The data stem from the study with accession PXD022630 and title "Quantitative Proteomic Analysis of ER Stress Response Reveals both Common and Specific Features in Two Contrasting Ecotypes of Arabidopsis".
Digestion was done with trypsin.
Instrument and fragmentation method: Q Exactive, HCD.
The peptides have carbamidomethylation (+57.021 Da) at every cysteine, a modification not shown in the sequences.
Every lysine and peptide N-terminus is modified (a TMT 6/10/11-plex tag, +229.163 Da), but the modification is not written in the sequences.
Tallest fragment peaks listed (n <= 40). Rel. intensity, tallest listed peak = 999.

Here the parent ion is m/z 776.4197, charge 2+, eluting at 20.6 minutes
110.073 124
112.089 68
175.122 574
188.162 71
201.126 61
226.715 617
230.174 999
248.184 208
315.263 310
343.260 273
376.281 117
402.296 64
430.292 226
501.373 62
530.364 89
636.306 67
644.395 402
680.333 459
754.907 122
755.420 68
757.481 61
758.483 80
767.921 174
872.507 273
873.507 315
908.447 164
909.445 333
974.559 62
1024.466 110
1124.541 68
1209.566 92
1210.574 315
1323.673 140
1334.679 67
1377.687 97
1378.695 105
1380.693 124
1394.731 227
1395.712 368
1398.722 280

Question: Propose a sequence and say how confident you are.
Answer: LSVDIDTTSSER
ID confidence: confident, 99%

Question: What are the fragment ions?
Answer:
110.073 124 ?
112.089 68 immonium R-NH3
175.122 574 y1
188.162 71 ?
201.126 61 ?
226.715 617 ?
230.174 999 intact tag
248.184 208 ?
315.263 310 a1
343.260 273 b1
376.281 117 ?
402.296 64 a2
430.292 226 b2
501.373 62 a3
530.364 89 ?
636.306 67 ?
644.395 402 b4
680.333 459 y6
754.907 122 ?
755.420 68 ?
757.481 61 b5
758.483 80 ?
767.921 174 ?
872.507 273 b6
873.507 315 ?
908.447 164 y8
909.445 333 ?
974.559 62 ?
1024.466 110 ?
1124.541 68 ?
1209.566 92 y11
1210.574 315 ?
1323.673 140 ?
1334.679 67 ?
1377.687 97 ?
1378.695 105 ?
1380.693 124 ?
1394.731 227 ?
1395.712 368 ?
1398.722 280 ?